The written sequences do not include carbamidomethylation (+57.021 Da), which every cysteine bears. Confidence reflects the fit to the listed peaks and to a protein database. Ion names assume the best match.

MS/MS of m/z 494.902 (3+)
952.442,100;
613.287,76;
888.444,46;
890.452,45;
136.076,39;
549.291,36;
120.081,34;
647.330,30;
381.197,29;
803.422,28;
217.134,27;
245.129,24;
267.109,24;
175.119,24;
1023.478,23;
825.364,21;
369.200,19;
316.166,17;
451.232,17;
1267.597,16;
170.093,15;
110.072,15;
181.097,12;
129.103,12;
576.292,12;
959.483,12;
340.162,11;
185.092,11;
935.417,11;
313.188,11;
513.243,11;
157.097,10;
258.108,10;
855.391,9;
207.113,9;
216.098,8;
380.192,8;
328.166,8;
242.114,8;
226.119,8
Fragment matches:
ion	m/z
Imm-H	110.072
Imm-F	120.081
y1+	175.119
b3+	216.098
int. APG	226.119
int. PFA	316.166
int. PGAN	340.162
y3+	369.200
b6-H2O+	513.243
y5-CH4SO+	549.291
y5+	613.287
y8+	855.391
y9-CH4SO+	888.444
y9-NH3+	935.417
y9+	952.442
y10-CH4SO+	959.483
y10+	1023.478
y12+	1267.597
Leading candidate: GGTPFAPGANPM[Oxidation]HGR - confident, 99%
Share of listed intensity explained: 54%; Backbone bonds with an ion: 7 of 14

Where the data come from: Source species: Enterobacter cloacae. Experimental condition: strain: ATCC 23355; material: cell lysate; extract: streptavidin enrichment of click-labelled proteins. Digestion enzyme: trypsin. Analysis was carried out on Q Exactive Plus. Fragment peaks have been charge-reduced to 1+ wherever their charge could be determined.